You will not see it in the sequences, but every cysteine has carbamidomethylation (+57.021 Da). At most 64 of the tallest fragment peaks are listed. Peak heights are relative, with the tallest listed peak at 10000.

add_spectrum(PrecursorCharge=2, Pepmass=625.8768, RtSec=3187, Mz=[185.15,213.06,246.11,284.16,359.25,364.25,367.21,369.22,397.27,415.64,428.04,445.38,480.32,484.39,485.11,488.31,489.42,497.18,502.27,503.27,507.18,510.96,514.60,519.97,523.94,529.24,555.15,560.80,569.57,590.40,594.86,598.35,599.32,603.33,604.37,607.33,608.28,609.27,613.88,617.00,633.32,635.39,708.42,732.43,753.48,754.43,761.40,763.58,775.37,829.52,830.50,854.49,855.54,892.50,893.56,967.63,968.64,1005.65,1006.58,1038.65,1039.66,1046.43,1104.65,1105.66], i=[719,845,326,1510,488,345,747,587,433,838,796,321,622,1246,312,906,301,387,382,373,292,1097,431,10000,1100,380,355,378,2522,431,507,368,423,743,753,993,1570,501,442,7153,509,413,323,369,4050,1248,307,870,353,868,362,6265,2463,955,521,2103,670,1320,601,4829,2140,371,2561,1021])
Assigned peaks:
  246.11 y_2
  359.25 y_3
  488.31 y_4
  753.48 y_6
  854.49 y_7
  967.63 y_8
  484.39 y_8^2+
  1038.65 y_9
  519.97 y_9^2+
  569.57 y_10^2+
  213.06 b_2
  284.16 b_3
  397.27 b_4
  635.39 b_6
  763.58 b_7
  892.50 b_8
  1005.65 b_9
  1104.65 b_10
  598.35 y_5-H2O
  599.32 y_5-NH3
  510.96 y_9-H2O^2+
  480.32 b_5-H2O
  185.15 a_2
  369.22 a_4
  617.00 p-H2O^2+
  489.42 y_4 M+1
  754.43 y_6 M+1
  855.54 y_7 M+1
  893.56 b_8 M+1
  968.64 y_8 M+1
  1006.58 b_9 M+1
  1039.66 y_9 M+1
  1105.66 b_10 M+1
Possible peptides:
1. IVALTHQELVK [0.99]
Mods: none
Theoretical neutral mass: 1249.7394 Da
Precursor error: -0.3 ppm
Neutral mass: 1249.739 Da
Stretches of unproven order: none

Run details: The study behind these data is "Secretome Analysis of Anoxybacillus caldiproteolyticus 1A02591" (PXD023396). The sample comes from Thermaerobacillus caldiproteolyticus. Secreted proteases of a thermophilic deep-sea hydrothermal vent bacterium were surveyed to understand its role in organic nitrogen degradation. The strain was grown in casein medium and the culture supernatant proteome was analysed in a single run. The sample: strain: 1A02591; material: culture supernatant (secretome); medium: casein medium (0.3% casein, 0.2% yeast extract, artificial seawater, pH 7.5); time: 12 h growth at 55°C; extract: TCA/acetone precipitated proteins, trypsin digest; genome: JAEILW000000000. The sample was digested using trypsin. Setup: LTQ Orbitrap Elite, CID. Fragment tolerance: 0.5 m/z.